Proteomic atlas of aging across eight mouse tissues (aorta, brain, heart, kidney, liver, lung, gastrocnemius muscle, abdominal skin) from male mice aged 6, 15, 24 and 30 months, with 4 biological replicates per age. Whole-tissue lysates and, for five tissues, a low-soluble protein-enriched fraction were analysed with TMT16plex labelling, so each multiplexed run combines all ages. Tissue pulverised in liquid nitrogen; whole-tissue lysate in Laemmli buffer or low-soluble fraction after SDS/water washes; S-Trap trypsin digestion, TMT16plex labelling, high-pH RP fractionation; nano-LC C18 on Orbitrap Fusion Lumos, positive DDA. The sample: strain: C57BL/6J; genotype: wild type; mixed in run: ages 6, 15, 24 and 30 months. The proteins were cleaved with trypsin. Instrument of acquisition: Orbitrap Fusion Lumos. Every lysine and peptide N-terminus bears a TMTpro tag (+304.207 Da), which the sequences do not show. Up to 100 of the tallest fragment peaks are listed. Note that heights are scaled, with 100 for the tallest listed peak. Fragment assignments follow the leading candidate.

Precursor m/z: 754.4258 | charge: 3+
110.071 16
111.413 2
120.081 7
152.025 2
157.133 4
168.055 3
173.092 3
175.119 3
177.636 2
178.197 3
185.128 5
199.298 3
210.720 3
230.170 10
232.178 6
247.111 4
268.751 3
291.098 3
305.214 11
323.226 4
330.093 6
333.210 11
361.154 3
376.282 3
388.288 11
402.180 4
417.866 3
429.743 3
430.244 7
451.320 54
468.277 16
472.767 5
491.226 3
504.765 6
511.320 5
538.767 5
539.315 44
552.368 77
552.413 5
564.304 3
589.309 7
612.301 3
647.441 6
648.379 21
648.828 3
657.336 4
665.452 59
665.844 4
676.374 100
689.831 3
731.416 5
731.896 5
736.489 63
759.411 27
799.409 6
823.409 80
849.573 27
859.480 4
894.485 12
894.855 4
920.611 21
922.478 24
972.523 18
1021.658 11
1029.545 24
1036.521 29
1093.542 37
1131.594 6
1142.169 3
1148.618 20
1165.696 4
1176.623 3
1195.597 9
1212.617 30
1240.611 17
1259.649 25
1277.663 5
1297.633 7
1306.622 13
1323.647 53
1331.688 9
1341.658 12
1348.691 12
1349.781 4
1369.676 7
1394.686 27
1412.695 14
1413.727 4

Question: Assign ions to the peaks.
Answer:
y1	451.320
y2	552.368
y3	665.452
y4	736.489
y5	849.573
y6	920.611
y7	1021.658
b1	468.277
b2	539.315
b3	676.374
b4	823.409
b5	922.478
b6	1036.521
b7	1093.542
b8	1240.611
b9	1341.658
b10	1412.695
y3-H2O	647.441
b4-CH4SO	759.411
b6-CH4SO	972.523
b7-CH4SO	1029.545
b7-NH3++	538.767
b8-NH3++	612.301
b9-CH4SO	1277.663
b9-H2O	1323.647
b10-CH4SO	1348.691
b10-H2O	1394.686
a2	511.320
a3	648.379
a5	894.485
a8	1212.617
int AL-CO	157.133
int TA	173.092
int AL	185.128
int M[+15.9949]V	247.111
int M[+15.9949]VN	361.154
imm. H	110.071
imm. F	120.081
cleaved tag	305.214

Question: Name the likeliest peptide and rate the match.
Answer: YAHM[+15.9949]VNGFTALALTK
Match confidence: confident
Other possibilities: nothing close

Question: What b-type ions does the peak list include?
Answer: b1, b2, b3, b4, b5, b6, b7, b8, b9 and b10.

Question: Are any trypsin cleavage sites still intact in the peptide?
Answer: Missed sites: 0.